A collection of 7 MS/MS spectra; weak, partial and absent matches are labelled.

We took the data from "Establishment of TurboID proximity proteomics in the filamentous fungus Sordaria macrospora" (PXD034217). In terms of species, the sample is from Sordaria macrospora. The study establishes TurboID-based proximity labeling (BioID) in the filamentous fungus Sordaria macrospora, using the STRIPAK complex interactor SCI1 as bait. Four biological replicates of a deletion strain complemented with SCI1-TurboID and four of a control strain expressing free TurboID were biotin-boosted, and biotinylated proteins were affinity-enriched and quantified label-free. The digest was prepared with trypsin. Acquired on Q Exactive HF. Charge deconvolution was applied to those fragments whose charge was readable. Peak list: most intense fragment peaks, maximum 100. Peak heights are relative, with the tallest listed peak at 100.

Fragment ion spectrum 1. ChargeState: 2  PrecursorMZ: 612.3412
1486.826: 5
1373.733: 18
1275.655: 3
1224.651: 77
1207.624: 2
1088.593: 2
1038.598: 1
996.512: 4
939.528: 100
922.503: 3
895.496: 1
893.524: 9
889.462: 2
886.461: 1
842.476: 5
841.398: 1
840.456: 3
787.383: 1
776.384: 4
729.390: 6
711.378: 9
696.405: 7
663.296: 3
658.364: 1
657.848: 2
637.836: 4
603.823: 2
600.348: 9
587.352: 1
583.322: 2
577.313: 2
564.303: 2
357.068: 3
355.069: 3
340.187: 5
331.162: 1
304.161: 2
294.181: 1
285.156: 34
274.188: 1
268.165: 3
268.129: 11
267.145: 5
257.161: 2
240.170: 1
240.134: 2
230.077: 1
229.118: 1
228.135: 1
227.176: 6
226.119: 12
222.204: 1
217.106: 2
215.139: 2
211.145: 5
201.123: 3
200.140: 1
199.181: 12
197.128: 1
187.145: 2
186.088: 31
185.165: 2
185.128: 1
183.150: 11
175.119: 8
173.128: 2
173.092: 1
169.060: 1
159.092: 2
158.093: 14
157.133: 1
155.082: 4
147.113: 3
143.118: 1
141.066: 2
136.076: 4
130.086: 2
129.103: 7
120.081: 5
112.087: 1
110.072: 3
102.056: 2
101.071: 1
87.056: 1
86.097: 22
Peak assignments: 175.119 [y1 +R] | 600.348 [y5] | 729.390 [y6 +T[Formyl]] | 842.476 [y7 +I] | 939.528 [y8 +P] | 1038.598 [y9 +V] | 186.088 [b2 +NA] | 285.156 [b3 +V] | 583.322 [y5-NH3] | 711.378 [y6-H2O] | 922.503 [y8-NH3] | 169.060 [b2-NH3] | 267.145 [b3-H2O] | 268.129 [b3-NH3] | 87.056 [a1] | 158.093 [a2] | 257.161 [a3] | 603.823 [parent-NH3²⁺] | 183.150 [int PI-CO] | 187.145 [int TL-CO] | 197.128 [int VP] | 200.140 [int LN-CO] | 211.145 [int PI] | 215.139 [int TL] | 228.135 [int LN] | 268.165 [int AVP] | 340.187 [int PIT[Formyl]] | 86.097 [immonium L/I] | 112.087 [immonium R-NH3]
Ranked matches: {"NAVPIT[Formyl]PTLNR": "90%"}

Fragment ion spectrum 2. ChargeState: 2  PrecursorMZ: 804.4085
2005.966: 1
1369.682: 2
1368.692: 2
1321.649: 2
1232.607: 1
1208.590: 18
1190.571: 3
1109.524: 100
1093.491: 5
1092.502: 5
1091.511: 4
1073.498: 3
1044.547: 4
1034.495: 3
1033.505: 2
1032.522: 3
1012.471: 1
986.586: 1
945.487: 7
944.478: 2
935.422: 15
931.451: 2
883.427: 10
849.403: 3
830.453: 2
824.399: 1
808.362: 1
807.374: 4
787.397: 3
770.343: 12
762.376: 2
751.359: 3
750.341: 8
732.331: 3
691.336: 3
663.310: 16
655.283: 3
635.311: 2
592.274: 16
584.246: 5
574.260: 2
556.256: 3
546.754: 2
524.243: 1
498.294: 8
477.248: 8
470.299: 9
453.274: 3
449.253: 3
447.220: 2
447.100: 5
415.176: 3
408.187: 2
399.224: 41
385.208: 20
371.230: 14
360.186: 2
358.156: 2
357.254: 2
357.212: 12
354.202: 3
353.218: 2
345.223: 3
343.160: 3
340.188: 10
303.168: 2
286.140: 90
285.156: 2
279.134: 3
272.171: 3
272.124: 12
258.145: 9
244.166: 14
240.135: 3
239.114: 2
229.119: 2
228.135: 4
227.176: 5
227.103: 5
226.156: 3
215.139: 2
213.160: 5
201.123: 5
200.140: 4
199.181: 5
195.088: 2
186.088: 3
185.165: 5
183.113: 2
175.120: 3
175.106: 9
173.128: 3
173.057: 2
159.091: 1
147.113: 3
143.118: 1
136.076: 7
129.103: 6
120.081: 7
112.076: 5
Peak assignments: 175.120 [y1 +R] | 524.243 [y4 +AYD] | 1012.471 [y10] | 1109.524 [y11 +P] | 286.140 [b3 +GID] | 385.208 [b4 +V] | 498.294 [b5 +L] | 1091.511 [y11-H2O] | 1092.502 [y11-NH3] | 546.754 [y11-NH3²⁺] | 143.118 [a2] | 258.145 [a3] | 357.212 [a4] | 470.299 [a5] | 136.076 [immonium Y]
Ranked matches: {"GIDVLPLSGSSGAYDR selected as M+1": "35%", "NIFSITSQSTGAQPR selected as M+1": "10%", "N[Deamidated]IFSITSQSTGAQPR": "5%", "other": "50%"}

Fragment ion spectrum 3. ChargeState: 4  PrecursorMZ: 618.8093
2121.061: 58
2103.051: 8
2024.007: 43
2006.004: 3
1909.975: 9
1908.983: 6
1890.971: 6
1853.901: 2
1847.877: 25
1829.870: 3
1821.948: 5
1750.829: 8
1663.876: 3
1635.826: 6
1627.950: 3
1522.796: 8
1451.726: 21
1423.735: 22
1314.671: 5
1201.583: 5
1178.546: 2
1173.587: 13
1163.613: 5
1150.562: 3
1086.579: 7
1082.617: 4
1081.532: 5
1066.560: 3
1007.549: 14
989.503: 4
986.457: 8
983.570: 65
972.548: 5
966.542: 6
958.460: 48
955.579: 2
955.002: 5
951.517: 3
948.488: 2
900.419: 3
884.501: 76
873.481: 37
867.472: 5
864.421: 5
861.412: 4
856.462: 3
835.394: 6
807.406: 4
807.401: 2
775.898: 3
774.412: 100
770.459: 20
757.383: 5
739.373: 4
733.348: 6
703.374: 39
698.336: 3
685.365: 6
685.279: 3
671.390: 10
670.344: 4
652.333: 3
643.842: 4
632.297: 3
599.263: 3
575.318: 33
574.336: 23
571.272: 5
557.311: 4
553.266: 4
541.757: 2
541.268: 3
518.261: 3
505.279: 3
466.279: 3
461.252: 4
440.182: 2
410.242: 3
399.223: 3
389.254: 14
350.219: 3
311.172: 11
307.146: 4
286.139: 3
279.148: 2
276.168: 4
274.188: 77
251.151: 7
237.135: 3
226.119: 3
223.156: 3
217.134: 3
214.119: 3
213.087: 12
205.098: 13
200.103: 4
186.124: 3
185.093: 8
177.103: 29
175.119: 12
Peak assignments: 175.119 [y1 +R] | 274.188 [y2 +V] | 518.261 [y4 +ED] | 632.297 [y5 +N] | 733.348 [y6 +T] | 861.412 [y7 +Q] | 958.460 [y8 +P] | 1201.583 [y10 +S[Formyl]K] | 1314.671 [y11 +L] | 1451.726 [y12 +H] | 775.898 [y13²⁺ +V] | 1663.876 [y14 +L] | 1821.948 [y16 +GT] | 1908.983 [y17 +S] | 955.002 [y17²⁺] | 2024.007 [y18 +D] | 2121.061 [y19 +P] | 205.098 [b2 +GF] | 652.333 [b18³⁺] | 1890.971 [y17-H2O] | 2006.004 [y18-H2O] | 2103.051 [y19-H2O] | 177.103 [a2] | 350.219 [int LVH] | 571.272 [int PDSGTL] | 685.279 [int PQTNED] | 1909.975 [y17 iso1]
Ranked matches: {"GFFPDSGTLVHLS[Formyl]KPQTNEDVR": "60%", "GFFPDSGT[Formyl]LVHLSKPQTNEDVR": "10%", "GFFPDS[Formyl]GTLVHLSKPQTNEDVR": "5%", "other": "25%"}

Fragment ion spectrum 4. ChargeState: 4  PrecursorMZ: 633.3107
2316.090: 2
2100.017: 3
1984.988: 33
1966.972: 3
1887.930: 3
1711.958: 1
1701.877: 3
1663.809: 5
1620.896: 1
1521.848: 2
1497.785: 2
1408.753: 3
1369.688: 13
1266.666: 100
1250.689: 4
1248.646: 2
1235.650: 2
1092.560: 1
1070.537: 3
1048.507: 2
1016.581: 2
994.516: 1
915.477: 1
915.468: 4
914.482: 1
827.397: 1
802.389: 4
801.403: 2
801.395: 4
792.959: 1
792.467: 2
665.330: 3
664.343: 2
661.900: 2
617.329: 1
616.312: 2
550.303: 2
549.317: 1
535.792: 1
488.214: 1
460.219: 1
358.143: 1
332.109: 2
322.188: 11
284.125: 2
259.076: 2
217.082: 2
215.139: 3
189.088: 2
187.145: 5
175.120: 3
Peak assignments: 175.120 [y1 +R] | 322.188 [y2 +F] | 549.317 [y4 +LN] | 664.343 [y5 +D] | 801.403 [y6 +H] | 914.482 [y7 +L] | 535.792 [y9²⁺ +GV] | 1369.688 [y12 +PSN[Deamidated]] | 1497.785 [y13 +K] | 1701.877 [y15 +GF] | 1887.930 [y17 +GE] | 1984.988 [y18 +P] | 2100.017 [y19 +D] | 2316.090 [y21 +SE] | 215.139 [b2 +IT] | 1966.972 [y18-H2O] | 187.145 [a2] | 284.125 [int PGE] | 332.109 [int SED] | 488.214 [int PGEGF] | 616.312 [int PGEGFK] | 915.477 [y7 iso1]
Ranked matches: {"ITSEDPGEGFKPSN[Deamidated]GVLHDLNFR": "95%"}

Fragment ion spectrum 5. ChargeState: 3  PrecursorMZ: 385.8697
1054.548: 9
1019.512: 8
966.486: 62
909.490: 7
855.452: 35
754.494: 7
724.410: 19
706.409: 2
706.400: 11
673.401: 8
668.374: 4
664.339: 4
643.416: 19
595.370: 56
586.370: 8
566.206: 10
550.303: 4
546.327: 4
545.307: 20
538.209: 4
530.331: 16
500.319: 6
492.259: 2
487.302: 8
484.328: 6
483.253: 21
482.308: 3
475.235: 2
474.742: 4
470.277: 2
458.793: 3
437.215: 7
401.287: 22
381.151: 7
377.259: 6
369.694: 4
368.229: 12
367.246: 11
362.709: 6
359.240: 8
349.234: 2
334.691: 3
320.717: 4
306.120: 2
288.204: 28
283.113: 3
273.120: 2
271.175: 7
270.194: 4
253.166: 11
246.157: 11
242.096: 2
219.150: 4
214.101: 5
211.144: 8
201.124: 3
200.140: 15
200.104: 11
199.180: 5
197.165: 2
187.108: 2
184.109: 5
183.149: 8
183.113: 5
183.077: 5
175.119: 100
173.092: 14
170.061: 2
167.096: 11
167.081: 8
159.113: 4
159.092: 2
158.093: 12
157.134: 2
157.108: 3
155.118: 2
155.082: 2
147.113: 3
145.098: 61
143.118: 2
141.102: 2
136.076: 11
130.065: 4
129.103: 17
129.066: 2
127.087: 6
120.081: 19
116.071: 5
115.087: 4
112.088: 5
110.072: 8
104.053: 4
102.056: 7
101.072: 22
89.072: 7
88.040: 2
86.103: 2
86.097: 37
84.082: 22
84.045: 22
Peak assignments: 175.119 [y1 +R] | 288.204 [y2 +L] | 401.287 [y3 +I] | 595.370 [y4 +H[Carbamidomethyl]] | 724.410 [y5 +E] | 362.709 [y5²⁺] | 855.452 [y6 +M] | 492.259 [y7²⁺ +Q] | 1054.548 [y8 +A] | 173.092 [b2 +TA] | 157.108 [y1-H2O] | 158.093 [y1-NH3] | 270.194 [y2-H2O] | 271.175 [y2-NH3] | 706.400 [y5-H2O] | 966.486 [y7-NH3] | 483.253 [y7-H2O²⁺] | 155.082 [b2-H2O] | 145.098 [a2] | 200.104 [int AQ] | 437.215 [int EH[Carbamidomethyl]I] | 550.303 [int EH[Carbamidomethyl]IL] | 84.045 [immonium E-H2O] | 86.097 [immonium L/I] | 101.072 [immonium Q] | 102.056 [immonium E] | 104.053 [immonium M] | 110.072 [immonium H] | 112.088 [immonium R-NH3]
Ranked matches: {"TAQMEH[Carbamidomethyl]ILR": "75%", "other": "25%"}

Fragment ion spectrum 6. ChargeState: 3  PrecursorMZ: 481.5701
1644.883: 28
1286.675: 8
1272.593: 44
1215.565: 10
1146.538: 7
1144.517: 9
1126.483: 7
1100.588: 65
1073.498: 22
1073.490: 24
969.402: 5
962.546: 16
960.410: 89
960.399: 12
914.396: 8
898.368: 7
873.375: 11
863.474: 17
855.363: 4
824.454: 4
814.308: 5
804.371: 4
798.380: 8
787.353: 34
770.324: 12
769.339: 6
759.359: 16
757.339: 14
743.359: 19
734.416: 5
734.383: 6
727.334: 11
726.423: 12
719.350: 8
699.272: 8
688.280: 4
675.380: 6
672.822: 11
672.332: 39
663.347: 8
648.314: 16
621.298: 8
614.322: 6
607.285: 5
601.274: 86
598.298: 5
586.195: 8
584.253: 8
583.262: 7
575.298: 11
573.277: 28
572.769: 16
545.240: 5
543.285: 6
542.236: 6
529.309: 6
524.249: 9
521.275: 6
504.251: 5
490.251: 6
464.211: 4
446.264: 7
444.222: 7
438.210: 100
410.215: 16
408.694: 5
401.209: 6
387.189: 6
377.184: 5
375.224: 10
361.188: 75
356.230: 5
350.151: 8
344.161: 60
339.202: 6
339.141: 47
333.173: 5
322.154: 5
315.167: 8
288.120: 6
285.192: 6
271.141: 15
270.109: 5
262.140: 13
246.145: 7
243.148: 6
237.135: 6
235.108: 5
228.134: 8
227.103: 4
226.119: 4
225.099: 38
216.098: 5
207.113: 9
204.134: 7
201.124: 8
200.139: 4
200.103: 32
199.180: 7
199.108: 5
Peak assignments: 262.140 [y2 +DK] | 375.224 [y3 +I] | 490.251 [y4 +D] | 621.298 [y5 +M] | 873.375 [y7 +S[Formyl]H] | 960.410 [y8 +S] | 1073.490 [y9 +I] | 572.769 [y10²⁺ +A] | 1215.565 [y11 +A] | 1272.593 [y12 +G] | 228.134 [b3 +VAG] | 855.363 [y7-H2O] | 200.139 [a3]
Ranked matches: {"VAGAAISS[Formyl]HMDIDK": "85%", "other": "15%"}

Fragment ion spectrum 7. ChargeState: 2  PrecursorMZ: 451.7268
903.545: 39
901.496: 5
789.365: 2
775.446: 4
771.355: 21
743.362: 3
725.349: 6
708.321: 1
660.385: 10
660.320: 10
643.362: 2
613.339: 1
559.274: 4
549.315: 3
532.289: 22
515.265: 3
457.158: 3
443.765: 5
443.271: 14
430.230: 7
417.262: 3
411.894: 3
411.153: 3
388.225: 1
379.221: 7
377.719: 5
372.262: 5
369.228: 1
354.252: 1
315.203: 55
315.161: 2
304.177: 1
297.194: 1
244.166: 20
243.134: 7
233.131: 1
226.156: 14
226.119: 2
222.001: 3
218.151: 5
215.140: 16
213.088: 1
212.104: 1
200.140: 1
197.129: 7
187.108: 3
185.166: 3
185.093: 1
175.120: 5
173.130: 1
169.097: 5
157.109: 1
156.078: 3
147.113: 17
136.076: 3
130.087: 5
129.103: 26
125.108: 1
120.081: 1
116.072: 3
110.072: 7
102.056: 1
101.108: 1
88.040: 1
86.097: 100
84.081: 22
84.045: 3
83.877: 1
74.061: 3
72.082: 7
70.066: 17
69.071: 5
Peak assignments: 147.113 [y1 +K] | 218.151 [y2 +A] | 315.203 [y3 +P] | 430.230 [y4 +D] | 559.274 [y5 +E] | 129.103 [y1-H2O] | 130.087 [y1-NH3] | 200.140 [y2-H2O] | 297.194 [y3-H2O] | 70.066 [immonium P] | 84.045 [immonium E-H2O] | 84.081 [immonium K-NH3] | 88.040 [immonium D] | 101.108 [immonium K] | 102.056 [immonium E]
Ranked matches: {"RWEDPAK selected as M+1": "90%"}